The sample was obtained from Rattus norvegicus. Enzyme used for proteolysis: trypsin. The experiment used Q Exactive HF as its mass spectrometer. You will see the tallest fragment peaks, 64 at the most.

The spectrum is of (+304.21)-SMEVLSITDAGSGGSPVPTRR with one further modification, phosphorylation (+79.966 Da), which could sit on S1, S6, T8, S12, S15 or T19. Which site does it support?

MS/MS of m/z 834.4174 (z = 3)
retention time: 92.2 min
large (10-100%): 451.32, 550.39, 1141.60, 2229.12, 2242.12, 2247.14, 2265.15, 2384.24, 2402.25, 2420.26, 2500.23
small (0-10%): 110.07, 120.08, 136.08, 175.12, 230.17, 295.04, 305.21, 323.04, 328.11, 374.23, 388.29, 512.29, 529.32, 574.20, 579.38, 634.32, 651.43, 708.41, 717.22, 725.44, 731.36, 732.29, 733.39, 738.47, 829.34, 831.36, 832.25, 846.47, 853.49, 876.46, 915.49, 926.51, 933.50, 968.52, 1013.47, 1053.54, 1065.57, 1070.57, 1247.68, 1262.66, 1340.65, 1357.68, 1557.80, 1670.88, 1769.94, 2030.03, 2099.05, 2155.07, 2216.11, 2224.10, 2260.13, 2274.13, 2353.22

The residue carrying it is S1: (+304.21)-S(+79.97)MEVLSITDAGSGGSPVPTRR. Localization to S1 is in line with b4 at 831.36, y18 at 1769.94 and y20 at 2030.03; localization to S6 is not. Evidence: b4 at 831.36, y18 at 1769.94 and y20 at 2030.03. Fits S1. Does not fit T8. Evidence: b4 at 831.36, y12 at 1141.60 and y20 at 2030.03. Fits S1. Does not fit S12.

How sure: 0.99
What each peak is: 175.12 (y1) | 305.21 (whole tag) | 512.29 (y4-17) | 529.32 (y4) | 634.32 (b3-98) | 708.41 (y6-17) | 725.44 (y6) | 732.29 (b3) | 733.39 (b4-98) | 831.36 (b4) | 846.47 (b5-98) | 926.51 (y9) | 933.50 (b6-98) | 1013.47 (b6-18) | 1053.54 (y11-17) | 1070.57 (y11) | 1141.60 (y12) | 1262.66 (b9-98) | 1340.65 (y14-17) | 1357.68 (y14) | 1557.80 (y16) | 1670.88 (y17) | 1769.94 (y18) | 2030.03 (y20)